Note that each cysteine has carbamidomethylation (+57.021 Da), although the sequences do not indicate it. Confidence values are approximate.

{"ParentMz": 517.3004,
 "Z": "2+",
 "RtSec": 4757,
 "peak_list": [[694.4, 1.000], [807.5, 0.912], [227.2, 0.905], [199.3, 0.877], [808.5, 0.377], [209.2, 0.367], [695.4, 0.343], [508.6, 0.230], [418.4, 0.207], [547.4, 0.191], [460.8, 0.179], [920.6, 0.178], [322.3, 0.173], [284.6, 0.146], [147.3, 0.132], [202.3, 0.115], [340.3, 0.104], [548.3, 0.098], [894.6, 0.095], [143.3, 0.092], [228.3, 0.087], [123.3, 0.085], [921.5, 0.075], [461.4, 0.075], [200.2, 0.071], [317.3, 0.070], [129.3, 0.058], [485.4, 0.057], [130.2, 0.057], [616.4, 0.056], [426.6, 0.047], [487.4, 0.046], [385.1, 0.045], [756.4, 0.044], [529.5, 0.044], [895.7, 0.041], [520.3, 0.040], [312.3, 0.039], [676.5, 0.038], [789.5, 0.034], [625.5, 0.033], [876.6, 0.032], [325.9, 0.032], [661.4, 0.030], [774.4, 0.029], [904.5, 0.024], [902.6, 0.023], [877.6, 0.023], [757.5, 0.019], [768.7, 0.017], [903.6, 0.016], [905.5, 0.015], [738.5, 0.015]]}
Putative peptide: (+26.02)-LSIFETGIK
Estimated confidence: speculative, 30%
Could also be: none in contention
Annotated peaks:
  129.3 y1-H2O
  147.3 y1
  199.3 a2
  209.2 b2-H2O
  227.2 b2
  312.3 a3
  317.3 y3
  322.3 b3-H2O
  340.3 b3
  418.4 y4
  487.4 b4
  508.6 precursor-H2O(2+)
  529.5 y5-H2O
  547.4 y5
  616.4 b5
  676.5 y6-H2O
  694.4 y6
  695.4 y6 isotope
  756.4 b7-H2O
  774.4 b7
  789.5 y7-H2O
  807.5 y7
  808.5 y7 isotope
  876.6 y8-H2O
  894.6 y8
  895.7 y8 isotope

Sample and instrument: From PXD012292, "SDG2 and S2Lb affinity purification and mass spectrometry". Species of origin: Arabidopsis thaliana. Sample conditions: material: seedlings; time: 10 days old. Proteolysis was carried out with trypsin. Spectra were acquired on Orbitrap Fusion. Fragments were measured at unit resolution, so match them within 0.5 m/z.